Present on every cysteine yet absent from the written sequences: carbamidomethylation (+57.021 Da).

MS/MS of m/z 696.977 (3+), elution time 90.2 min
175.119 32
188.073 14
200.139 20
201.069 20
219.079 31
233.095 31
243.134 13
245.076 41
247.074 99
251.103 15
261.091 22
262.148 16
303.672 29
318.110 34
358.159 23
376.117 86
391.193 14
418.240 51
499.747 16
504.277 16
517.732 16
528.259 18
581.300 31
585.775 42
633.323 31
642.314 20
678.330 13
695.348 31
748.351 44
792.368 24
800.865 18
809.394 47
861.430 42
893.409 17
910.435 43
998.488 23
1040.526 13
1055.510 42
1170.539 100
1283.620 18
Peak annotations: 175.12 y1; 219.08 a2; 243.13 internal-EL; 245.08 internal-DE; 247.07 b2; 318.11 internal-MDA; 358.16 internal-DEL; 376.12 b3; 391.19 y3; 499.75 y8++; 504.28 y4; 528.26 y9++; 585.78 y10++; 633.32 y5; 642.31 y11++; 748.35 y6; 800.87 y14++; 861.43 y7; 998.49 y8; 1055.51 y9; 1170.54 y10; 1283.62 y11
Best candidate: MDELMDALN(+0.98)GHLDEISER [0.99]
Molecular formula: C85H137N23O34S2
Calculated monoisotopic mass: 2087.9140 Da
Neutral mass: 2087.909 Da

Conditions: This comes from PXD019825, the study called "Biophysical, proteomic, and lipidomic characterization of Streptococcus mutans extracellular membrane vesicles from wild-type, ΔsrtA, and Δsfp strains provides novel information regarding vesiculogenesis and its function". Material from Streptococcus mutans serotype C was analysed. Sample conditions: material: cytoplasmic membrane; medium: Terleckyj defined medium; genotype: wild type. Proteins were proteolysed with trypsin. Instrument: Q Exactive HF.